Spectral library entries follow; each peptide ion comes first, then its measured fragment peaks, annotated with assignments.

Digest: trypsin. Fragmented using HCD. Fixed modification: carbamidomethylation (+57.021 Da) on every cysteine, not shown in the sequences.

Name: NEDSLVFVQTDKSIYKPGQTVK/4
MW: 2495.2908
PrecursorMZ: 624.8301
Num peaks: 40
157.0605 11
173.1282 20 SL-CO internal
181.0604 11
185.0556 16
199.0708 19
201.1230 13 SL internal
216.0975 56 a2
219.1488 34 VF-CO internal
226.0816 27 b2-H2O
244.0924 56 b2
247.1436 24 VF internal
283.1393 12 PGQ internal
298.1392 26 DSL-H2O internal
315.1840 12 y6++
316.1496 16 DSL internal
564.6481 15 y15+++
613.6705 45 y16+++
616.3171 31
616.5696 20
620.3232 14 precursor-H2O++++
620.5728 39 precursor-NH3++++
620.8235 31 precursor-NH3++++ M+1
629.3600 87 y6
646.6938 45 y17+++
684.3879 11 y18+++
684.7227 21 y18+++ M+1
710.3740 13
713.3991 22 y19+++
732.9017 15 y13++
751.7408 100 y20+++
757.4562 13 y7
788.4244 15 y14-NH3++
794.7537 17 y21+++
796.9338 30 y14++
798.0828 33
846.4682 30 y15++
920.0018 44 y16++
920.5078 64 y16++ M+1
969.5359 20 y17++
1120.6316 15 y10
How sure: high, 99%

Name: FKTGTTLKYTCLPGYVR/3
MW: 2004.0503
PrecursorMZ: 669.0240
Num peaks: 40
167.0550 11
175.1185 21 y1
221.0833 14
225.0424 20
231.1489 10
239.0943 14
242.1129 17
259.1434 8 b2-NH3
276.1700 45 b2
285.0091 16
296.1656 13 y5++
299.0609 11
318.1439 12 PGY internal
325.1497 9
341.0169 21
343.0163 11
343.1604 14
355.0690 29
357.0666 21
359.0277 73
361.0251 42
429.0877 53
430.0885 63
431.0859 60
456.2442 8
494.2712 12 y4
574.2982 17 y5-NH3
591.3234 100 y5
620.3337 8
628.8260 11 y10++
663.0208 30 precursor-H2O+++
704.4064 18 y6
707.8712 16 b12++
814.9259 19 y14++
856.4438 13 y15-H2O++
864.4371 29 y7
865.4480 90 y15++
965.4853 40 y8
1128.5488 57 y9
1256.6434 21 y10
How sure: high, 99%

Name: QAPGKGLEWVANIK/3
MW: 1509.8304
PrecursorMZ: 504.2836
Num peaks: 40
154.0972 12
155.0810 23 PG internal
159.0912 22 immonium W
167.0549 13
168.0539 5
172.1076 18 a2
182.0919 11 b2-H2O
183.0759 6 b2-NH3
186.0867 6 AN internal
186.1231 5 GK internal
200.1025 11 b2
260.1966 5 y2
281.0503 9
282.0509 11
283.1756 7 PGK internal
285.1547 5 VAN internal
299.0610 35
300.0612 42
344.9752 6
345.9757 9
360.0280 7
365.7151 5 y6++
374.2392 6 y3
384.7050 5
415.0352 6
416.0359 23
418.9936 6
437.9176 29 y12+++
445.2756 24 y4
490.2613 8
498.2791 100 precursor-H2O+++
544.3438 17 y5
582.3226 10 PGKGLE internal
589.3279 8
607.8455 6 y11++
656.3724 48 y12++
730.4218 13 y6
764.3933 6 b8-NH3
859.4647 6 y7
1029.5687 5 y9
How sure: high, 99%